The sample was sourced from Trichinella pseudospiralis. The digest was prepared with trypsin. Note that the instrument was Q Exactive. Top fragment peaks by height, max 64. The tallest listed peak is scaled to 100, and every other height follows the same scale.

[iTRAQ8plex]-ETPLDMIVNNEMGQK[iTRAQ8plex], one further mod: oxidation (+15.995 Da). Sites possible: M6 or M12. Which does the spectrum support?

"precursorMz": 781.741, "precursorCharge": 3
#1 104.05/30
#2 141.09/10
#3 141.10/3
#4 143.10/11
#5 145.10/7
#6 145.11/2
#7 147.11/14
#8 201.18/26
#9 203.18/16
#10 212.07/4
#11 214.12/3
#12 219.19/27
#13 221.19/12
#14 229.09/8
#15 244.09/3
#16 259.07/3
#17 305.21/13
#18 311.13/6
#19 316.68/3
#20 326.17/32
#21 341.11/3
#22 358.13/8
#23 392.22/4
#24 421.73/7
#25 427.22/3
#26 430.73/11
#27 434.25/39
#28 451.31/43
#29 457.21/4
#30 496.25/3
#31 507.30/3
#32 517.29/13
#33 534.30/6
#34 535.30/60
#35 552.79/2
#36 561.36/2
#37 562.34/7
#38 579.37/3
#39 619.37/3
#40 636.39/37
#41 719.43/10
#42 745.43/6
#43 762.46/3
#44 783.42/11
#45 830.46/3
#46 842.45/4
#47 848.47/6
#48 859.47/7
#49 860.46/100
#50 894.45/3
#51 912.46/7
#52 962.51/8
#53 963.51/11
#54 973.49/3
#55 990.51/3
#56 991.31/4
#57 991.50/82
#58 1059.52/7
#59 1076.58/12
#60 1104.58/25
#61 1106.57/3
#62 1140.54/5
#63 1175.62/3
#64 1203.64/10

The modification resides on M12; written in full, [iTRAQ8plex]-ETPLDMIVNNEM[Oxidation]GQK[iTRAQ8plex]. Compatible with y4 at 783.42, b6 at 991.50 and b7 at 1104.58: M12. Not compatible: M6.

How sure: near certain
What each peak is: b5 (860.46) | b6 (991.50) | b2 (535.30) | y1 (451.31) | b1 (434.25) | y3 (636.39) | internal PLD (326.17) | imm. M (104.05) | b7 (1104.58) | whole tag (305.21) | b2-H2O (517.29) | a7 (1076.58) | a6 (963.51) | y4 (783.42) | y4-CH4SO (719.43) | b8 (1203.64) | internal NN (229.09) | internal NNE (358.13) | y6-CH4SO (962.51) | y5 (912.46) | y2-NH3 (562.34) | b4 (745.43) | y5-CH4SO (848.47) | y7 (1140.54) | internal PLDM (457.21) | y4^2+ (392.22) | b5-H2O (842.45) | y8-CH4SO (1175.62) | internal TPLD (427.22) | y3-NH3 (619.37) | a2 (507.30) | y2 (579.37) | internal NE (244.09) | b6-H2O (973.49) | y5-H2O (894.45) | y2-H2O (561.36)